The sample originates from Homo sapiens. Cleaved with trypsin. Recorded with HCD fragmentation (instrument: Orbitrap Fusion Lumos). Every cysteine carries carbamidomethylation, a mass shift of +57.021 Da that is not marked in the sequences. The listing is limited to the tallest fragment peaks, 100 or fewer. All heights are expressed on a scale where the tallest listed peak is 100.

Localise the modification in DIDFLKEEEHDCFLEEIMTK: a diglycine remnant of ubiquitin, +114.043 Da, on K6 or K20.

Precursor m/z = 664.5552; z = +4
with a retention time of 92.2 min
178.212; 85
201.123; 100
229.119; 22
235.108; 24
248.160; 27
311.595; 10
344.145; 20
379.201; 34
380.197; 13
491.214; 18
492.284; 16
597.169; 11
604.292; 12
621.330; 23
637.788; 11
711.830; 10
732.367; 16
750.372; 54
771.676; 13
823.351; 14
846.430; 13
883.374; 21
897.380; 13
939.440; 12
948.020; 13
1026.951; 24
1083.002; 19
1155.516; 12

The signal assigned to y2 at 248.160, y3 at 379.201 and y6 at 750.372 is compatible with K6 and not with K20. The site is K6: DIDFLK(gg)EEEHDCFLEEIMTK.

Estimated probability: 99%
Peak labels: 201.123 (a2); 229.119 (b2); 248.160 (y2); 344.145 (b3); 379.201 (y3); 491.214 (b4); 492.284 (y4); 604.292 (b5); 621.330 (y5); 711.830 (y11++); 732.367 (y6-H2O); 750.372 (y6); 823.351 (b12++); 846.430 (b6); 1083.002 (y16++)